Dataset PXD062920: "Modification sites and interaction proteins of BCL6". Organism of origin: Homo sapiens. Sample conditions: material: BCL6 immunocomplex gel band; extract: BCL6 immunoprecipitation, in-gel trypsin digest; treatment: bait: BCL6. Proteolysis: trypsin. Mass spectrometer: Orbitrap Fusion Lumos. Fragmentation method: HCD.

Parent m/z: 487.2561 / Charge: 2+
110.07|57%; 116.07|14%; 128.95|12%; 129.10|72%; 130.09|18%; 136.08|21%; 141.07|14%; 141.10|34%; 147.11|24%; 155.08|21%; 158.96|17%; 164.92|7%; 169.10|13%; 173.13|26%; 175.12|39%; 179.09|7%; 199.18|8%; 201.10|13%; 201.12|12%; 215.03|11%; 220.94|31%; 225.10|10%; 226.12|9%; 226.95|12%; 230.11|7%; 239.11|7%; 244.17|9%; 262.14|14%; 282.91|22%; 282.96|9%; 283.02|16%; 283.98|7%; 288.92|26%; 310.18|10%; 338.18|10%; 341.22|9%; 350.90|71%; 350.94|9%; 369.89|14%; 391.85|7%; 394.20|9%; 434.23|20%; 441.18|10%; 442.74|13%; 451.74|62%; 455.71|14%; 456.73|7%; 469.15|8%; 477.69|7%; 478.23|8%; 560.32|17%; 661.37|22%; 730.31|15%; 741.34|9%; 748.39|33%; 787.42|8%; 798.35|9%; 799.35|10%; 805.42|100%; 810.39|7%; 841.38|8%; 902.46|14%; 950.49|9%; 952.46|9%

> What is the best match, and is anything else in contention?
APGSTSNLAR, probability 0.99

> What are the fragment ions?
* 141.10 = a2
* 169.10 = b2
* 175.12 = y1
* 226.12 = b3
* 442.74 = y9-H2O(2+)
* 451.74 = y9(2+)
* 560.32 = y5
* 661.37 = y6
* 748.39 = y7
* 787.42 = y8-H2O
* 805.42 = y8